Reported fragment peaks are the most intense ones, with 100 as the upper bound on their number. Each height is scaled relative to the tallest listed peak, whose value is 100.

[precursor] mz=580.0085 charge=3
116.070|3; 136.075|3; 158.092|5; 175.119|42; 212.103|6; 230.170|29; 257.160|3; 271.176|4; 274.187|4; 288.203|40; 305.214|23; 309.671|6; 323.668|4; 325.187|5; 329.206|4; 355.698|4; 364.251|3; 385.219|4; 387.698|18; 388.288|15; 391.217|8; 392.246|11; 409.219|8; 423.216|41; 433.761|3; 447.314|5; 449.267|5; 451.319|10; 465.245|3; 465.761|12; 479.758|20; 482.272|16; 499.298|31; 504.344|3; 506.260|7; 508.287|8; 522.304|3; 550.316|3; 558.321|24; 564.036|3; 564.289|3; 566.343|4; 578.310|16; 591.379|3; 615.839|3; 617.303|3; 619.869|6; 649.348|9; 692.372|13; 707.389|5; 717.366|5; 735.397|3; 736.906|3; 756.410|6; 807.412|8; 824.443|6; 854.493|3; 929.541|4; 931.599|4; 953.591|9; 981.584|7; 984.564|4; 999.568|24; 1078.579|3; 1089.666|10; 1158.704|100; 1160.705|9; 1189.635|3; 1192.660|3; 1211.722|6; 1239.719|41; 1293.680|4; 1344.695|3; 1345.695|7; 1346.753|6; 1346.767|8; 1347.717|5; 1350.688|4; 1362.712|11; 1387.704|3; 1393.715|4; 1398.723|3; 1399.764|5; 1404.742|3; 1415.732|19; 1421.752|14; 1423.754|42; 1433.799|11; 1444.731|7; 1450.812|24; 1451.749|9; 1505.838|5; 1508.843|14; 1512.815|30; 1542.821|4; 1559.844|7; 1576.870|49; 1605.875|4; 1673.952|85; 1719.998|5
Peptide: [+304.2071]-SGQ[+0.9840]ASAK[+304.2071]PNLR [99%]
Elemental formula: C62[13C]14H130N18[15N]4O23 | Calculated mass: 1737.0030 Da | Share of listed intensity explained: 28% | Cleavages seen: 8 of 10 | From protein: Peroxisomal bifunctional enzyme (Ehhadh, Q9DBM2) | Residues: 349-359 | Organism: Mus musculus | Measured neutral mass: 1737.004 Da | Residues the ladder does not order: S5-A6, P8-N9
Peak labels: 158.092 [y1-NH3] | 175.119 [y1] | 271.176 [y2-NH3] | 288.203 [y2] | 305.214 [whole tag] | 325.187 [int PNL] | 364.251 [a1] | 385.219 [y3-NH3] | 392.246 [b1] | 449.267 [b2] | 482.272 [y4-NH3] | 499.298 [y4] | 550.316 [a3] | 578.310 [b3] | 591.379 [int SAK[+304.2071]] | 649.348 [b4] | 807.412 [b6] | 931.599 [y5] | 1089.666 [y7] | 1160.705 [y8] | 1211.722 [a7] | 1239.719 [b7] | 1346.767 [y10] | 1450.812 [b9]

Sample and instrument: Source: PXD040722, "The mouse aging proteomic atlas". organism=Mus musculus. Proteins were digested with trypsin. Tandem mass spectra were obtained on Orbitrap Fusion Lumos.